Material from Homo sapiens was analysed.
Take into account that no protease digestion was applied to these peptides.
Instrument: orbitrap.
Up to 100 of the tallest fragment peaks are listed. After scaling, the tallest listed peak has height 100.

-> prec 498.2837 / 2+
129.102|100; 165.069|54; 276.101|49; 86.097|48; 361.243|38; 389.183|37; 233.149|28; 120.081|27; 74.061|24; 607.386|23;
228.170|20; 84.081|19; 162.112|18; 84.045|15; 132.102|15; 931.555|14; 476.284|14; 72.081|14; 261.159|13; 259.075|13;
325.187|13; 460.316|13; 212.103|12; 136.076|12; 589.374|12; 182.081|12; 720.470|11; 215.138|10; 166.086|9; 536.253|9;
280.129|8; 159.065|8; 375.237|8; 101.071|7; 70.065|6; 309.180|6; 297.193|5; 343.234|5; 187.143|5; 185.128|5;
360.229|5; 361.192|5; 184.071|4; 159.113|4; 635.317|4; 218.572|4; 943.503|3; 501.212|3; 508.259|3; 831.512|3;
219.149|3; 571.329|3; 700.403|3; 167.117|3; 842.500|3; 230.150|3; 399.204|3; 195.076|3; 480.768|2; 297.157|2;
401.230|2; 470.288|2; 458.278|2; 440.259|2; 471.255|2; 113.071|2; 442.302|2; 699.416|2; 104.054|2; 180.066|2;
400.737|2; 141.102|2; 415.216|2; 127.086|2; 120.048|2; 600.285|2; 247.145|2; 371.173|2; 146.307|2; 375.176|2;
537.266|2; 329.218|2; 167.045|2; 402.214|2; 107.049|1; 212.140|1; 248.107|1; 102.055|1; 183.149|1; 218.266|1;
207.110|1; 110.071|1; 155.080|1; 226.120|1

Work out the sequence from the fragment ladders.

The precursor, m/z 498.2837 with charge state 2+, has neutral mass 994.553 Da.

From a start of water plus a proton (19.018), the y ions read from the C-terminal end:
y1 132.102: +113.084 = L/I
y2 233.149: +101.047 = T
y3 361.243: +128.094 = K
y4 460.316: +99.073 = V
y5 607.386: +147.070 = F
y6 720.470: +113.084 = L/I
Difference between MH+ and the last y ion: 275.09 = a gap that could be M(+15.99) + Q

The b-ion series, read from the N-terminus, with a start of 1.007 (one proton):
b2 276.101: +275.094 = a gap that could be M(+15.99) + Q
b3 389.183: +113.082 = L/I
b4 536.253: +147.070 = F
b5 635.317: +99.064 = V
Last b ion to whole peptide (MH+, less water): 342.23 = a gap, left open

Sequence with mass gaps: [gap 275.094]LFVKTL. Each L may be isoleucine.

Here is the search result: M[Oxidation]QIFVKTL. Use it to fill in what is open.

275.094 = M[Oxidation]Q (calculated 275.094)
Peptide mass: 994.552 Da (calculated).

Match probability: 99%
Fragment ions: 276.101 [b2]; 86.097 [immonium L/I]; 361.243 [y3]; 389.183 [b3]; 233.149 [y2]; 120.081 [immonium F]; 74.061 [immonium T]; 607.386 [y5]; 228.170 [int(VK)]; 84.081 [immonium K-NH3]; 84.045 [immonium Q-NH3]; 132.102 [y1]; 476.284 [int(FVKT)]; 72.081 [immonium V]; 261.159 [int(IF)]; 259.075 [b2-NH3]; 325.187 [b3-CH4SO]; 460.316 [y4]; 212.103 [b2-CH4SO]; 589.374 [y5-H2O]; 720.470 [y6]; 215.138 [y2-H2O]; 536.253 [b4]; 375.237 [int(FVK)]; 101.071 [immonium Q]; 343.234 [y3-H2O]; 360.229 [int(IFV)]; 361.192 [a3]; 635.317 [b5]; 508.259 [a4]; 831.512 [y7-NH3]; 219.149 [int(FV-CO)]; 230.150 [int(KT)]; 442.302 [y4-H2O]; 699.416 [b6-CH4SO]; 104.054 [immonium M]; 120.048 [a1]; 247.145 [int(FV)]; 371.173 [b3-H2O]; 329.218 [int(VKT)]; 212.140 [int(KT-H2O)]; 248.107 [a2]